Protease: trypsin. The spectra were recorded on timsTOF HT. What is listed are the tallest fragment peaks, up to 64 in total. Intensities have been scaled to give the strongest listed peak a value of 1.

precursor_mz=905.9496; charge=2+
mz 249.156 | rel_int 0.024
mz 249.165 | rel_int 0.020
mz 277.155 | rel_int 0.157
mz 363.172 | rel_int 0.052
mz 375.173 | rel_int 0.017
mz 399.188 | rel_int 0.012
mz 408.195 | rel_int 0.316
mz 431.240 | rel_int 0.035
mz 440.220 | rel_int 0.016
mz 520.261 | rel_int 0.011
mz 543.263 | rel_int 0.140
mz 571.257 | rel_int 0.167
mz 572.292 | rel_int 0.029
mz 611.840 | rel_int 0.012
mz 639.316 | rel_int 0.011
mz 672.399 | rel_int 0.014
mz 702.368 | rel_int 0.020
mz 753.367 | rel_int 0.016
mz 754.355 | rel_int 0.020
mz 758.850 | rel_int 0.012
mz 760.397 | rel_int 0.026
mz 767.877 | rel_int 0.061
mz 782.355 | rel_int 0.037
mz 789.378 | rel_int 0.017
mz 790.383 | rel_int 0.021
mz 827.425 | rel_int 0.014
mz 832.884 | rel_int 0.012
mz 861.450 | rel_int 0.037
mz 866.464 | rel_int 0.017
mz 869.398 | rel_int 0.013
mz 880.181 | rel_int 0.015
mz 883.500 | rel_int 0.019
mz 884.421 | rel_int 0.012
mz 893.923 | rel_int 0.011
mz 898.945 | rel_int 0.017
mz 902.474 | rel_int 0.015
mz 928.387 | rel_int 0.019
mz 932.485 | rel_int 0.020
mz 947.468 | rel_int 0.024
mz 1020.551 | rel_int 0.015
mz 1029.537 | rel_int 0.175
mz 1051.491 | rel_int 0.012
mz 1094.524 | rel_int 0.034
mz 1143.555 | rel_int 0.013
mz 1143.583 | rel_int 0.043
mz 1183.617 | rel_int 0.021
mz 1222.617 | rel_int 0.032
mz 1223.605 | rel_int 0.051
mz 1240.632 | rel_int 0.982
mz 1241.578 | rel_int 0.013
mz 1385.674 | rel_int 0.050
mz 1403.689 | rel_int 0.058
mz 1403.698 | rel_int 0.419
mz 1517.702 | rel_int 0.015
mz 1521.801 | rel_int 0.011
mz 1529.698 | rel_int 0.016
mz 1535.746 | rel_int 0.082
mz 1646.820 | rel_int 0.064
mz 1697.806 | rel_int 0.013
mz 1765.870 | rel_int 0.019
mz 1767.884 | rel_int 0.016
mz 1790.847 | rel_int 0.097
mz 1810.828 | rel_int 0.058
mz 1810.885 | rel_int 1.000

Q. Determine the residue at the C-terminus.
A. The residue is lysine (K).

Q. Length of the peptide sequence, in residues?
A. Residue count: 15.

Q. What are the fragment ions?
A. 431.24 y3, 760.40 y6, 861.45 y7, 932.49 y8, 1029.54 y9, 1143.58 y10, 572.29 y10^2+, 1240.63 y11, 1403.70 y12, 767.88 y13^2+, 277.16 b2, 408.20 b3, 571.26 b4, 782.36 b6, 1051.49 b9, 1517.70 b13, 832.88 b14^2+, 1222.62 y11-H2O, 1223.61 y11-NH3, 1385.67 y12-H2O, 249.16 a2, 543.26 a4, 754.36 a6, 1810.89 prec, 399.19 int. PATE

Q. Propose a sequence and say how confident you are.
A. YIMYPNPATETVHFK (secure, 99%)

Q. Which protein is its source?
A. T9SS C-terminal target domain-containing protein (D1632_17135, A0A3M7L7G4), residues 183 to 197.

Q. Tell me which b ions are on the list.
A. b2, b3, b4, b6, b9, b13 and b14.